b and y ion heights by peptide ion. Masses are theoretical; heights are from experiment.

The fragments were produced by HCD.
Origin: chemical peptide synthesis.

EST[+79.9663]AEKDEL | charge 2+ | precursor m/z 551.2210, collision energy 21
132.102 100 y1
217.082 19 b2
261.145 9 y2
376.171 11 y3
398.096 9 b3
469.133 6 b4
486.700 8 y8++
504.266 52 y4
598.176 6 b5
633.309 78 y5
704.346 50 y6
885.360 15 y7
970.340 40 b8

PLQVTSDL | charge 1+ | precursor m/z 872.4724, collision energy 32
132.102 2 y1
211.144 18 b2
247.129 3 y2
334.161 2 y3
339.203 100 b3
435.209 3 y4
438.271 25 b4
534.277 1 y5
539.319 7 b5
626.351 2 b6
741.378 7 b7

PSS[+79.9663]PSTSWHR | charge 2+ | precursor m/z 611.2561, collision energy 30
175.119 26 y1
185.092 19 b2
312.178 14 y2
352.090 52 b3
435.714 13 y7++
498.257 8 y3
519.214 9 y8++
585.289 21 y4
686.337 28 y5
773.369 11 y6
870.422 100 y7
1037.420 9 y8
1124.452 8 y9

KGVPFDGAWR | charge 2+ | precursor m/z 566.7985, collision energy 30
175.119 3 y1
186.124 5 b2
285.192 32 b3
382.245 1 b4
424.706 14 y7++
474.240 3 y8++
489.257 17 y4
604.284 5 y5
644.340 5 b6
751.352 6 y6
772.399 2 b8
848.405 100 y7
947.473 4 y8
958.478 1 b9
1004.495 20 y9

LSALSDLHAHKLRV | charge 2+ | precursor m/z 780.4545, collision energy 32
201.123 30 b2
272.160 57 b3
274.187 17 y2
385.245 15 b4
387.271 28 y3
430.764 25 y7++
487.306 22 y8++
515.366 45 y4
544.820 18 y9++
587.304 20 b6
588.336 31 y10++
644.878 33 y11++
652.425 66 y5
680.396 36 y12++
721.915 23 b13++
723.462 98 y6
723.912 49 y13++
837.446 18 b8
860.521 100 y7
908.484 20 b9
973.605 55 y8
1088.632 45 y9
1175.664 90 y10
1288.748 20 y11

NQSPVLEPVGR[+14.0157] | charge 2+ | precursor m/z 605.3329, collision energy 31
189.135 2 y1
243.109 57 b2
246.156 2 y2
330.141 20 b3
440.766 14 y8++
442.277 35 y4
484.282 4 y9++
571.320 18 y5
684.404 25 y6
783.472 8 y7
880.525 100 y8
967.557 50 y9